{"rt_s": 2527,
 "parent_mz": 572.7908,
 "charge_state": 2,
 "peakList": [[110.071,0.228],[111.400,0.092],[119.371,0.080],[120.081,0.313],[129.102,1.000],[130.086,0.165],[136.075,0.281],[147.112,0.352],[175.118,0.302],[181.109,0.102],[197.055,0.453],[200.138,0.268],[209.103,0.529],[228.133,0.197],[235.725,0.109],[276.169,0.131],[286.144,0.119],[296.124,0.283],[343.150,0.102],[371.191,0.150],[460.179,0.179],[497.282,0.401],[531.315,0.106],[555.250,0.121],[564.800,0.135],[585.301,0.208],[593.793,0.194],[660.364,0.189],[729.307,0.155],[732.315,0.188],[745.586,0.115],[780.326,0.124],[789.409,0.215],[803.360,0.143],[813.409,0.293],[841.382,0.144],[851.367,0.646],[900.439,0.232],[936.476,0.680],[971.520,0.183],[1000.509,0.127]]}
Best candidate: AHFEEALTAR
How sure: 0.99
Modifications: none
Chemical formula: C50H77N15O16
Monoisotopic mass: 1143.5673 Da
Precursor error: -0.2 ppm
Share of listed intensity explained: 27%
Cleavages seen: 5 of 9
Measured neutral mass: 1143.567 Da
Labelled peaks: imm(H) = 110.071 | imm(F) = 120.081 | y1 = 175.118 | a2 = 181.109 | b2 = 209.103 | b6 2+ = 343.150 | y6 = 660.364 | y7 = 789.409 | y8 = 936.476

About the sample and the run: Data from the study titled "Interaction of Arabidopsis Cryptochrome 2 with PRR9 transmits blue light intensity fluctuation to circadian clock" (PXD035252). The sample was taken from Arabidopsis thaliana. Recorded for this sample: genotype: PRR9:PRR9-GFP transgenic; material: seedlings; treatment: blue light 40 µmol m-2 s-1; time: 5 h blue light from ZT0 (ZT5); medium: MS medium with 3% sucrose; extract: GFP-Trap immunoprecipitation of PRR9-GFP, on-bead trypsin digest. The sample was digested using trypsin. Data were collected with HCD fragmentation on Orbitrap Fusion Lumos.